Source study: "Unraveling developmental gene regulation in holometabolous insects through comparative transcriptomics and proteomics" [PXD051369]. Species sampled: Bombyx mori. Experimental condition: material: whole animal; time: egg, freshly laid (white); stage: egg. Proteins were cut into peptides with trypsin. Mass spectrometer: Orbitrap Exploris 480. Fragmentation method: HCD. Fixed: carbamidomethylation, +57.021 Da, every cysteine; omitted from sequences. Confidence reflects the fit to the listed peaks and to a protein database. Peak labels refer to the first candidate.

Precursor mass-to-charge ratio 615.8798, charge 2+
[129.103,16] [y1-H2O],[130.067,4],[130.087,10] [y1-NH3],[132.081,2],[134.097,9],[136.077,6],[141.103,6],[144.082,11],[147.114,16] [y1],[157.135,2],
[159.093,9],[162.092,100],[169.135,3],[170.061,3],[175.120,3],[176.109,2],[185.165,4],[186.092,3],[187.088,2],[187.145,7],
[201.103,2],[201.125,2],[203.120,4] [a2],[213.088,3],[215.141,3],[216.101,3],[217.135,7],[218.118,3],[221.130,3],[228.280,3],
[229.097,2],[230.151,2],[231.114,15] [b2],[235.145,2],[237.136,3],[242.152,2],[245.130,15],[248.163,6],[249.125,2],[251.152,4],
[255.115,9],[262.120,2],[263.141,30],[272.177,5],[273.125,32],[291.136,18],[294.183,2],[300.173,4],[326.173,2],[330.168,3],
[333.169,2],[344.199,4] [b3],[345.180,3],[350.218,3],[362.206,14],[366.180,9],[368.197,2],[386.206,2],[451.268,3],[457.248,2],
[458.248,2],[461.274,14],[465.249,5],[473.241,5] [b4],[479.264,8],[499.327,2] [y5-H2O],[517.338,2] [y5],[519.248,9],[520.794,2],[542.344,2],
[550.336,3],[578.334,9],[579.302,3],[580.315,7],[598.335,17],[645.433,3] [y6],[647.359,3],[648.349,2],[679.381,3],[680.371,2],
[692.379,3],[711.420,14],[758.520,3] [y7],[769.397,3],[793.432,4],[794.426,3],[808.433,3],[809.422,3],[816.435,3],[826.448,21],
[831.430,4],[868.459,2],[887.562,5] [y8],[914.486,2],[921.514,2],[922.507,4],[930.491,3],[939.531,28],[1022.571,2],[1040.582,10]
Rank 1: (+26)-FGIEIKSGLIK
Match confidence: very low, 30%